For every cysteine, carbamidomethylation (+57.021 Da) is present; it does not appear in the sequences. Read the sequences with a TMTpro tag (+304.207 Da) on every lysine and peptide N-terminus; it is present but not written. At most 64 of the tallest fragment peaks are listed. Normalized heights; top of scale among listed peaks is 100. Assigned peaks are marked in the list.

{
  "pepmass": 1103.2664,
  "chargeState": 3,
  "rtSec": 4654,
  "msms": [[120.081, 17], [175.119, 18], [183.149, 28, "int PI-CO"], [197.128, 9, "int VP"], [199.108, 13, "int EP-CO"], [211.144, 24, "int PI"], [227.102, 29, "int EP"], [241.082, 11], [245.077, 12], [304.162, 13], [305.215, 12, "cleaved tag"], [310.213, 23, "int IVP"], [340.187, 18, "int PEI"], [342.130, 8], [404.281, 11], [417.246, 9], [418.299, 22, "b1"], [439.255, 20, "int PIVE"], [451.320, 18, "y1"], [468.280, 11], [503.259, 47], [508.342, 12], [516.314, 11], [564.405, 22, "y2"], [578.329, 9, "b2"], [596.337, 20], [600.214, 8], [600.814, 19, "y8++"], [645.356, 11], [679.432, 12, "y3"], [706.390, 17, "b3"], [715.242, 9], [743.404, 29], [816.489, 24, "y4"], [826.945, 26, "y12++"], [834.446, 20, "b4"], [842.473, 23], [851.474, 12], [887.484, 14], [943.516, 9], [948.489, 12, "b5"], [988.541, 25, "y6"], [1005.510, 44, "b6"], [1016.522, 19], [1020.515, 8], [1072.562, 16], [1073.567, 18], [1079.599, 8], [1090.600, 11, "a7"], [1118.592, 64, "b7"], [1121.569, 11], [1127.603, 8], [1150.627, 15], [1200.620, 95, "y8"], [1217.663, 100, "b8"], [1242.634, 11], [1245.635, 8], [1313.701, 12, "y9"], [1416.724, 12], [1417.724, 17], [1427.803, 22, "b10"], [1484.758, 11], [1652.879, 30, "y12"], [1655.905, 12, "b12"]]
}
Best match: ICQQNGIVPIVEPEILPDGDHDLK (prob. 99%)
Share of listed intensity explained: 62%; Bonds covered: 17 of 23; Termini: one end was not made by the enzyme; Order not shown by the fragments: P9-I10, V11-E12, P13-I15, P17-D18, G19-D20

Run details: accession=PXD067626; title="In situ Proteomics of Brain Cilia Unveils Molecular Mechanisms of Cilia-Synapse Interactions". Sample from Mus musculus. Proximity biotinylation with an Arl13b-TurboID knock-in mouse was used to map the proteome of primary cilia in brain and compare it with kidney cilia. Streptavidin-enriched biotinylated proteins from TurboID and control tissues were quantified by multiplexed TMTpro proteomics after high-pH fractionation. The sample: extract: streptavidin-enriched biotinylated proteins; fraction: fraction 5. The digestion used trypsin. The fragmentation method was HCD.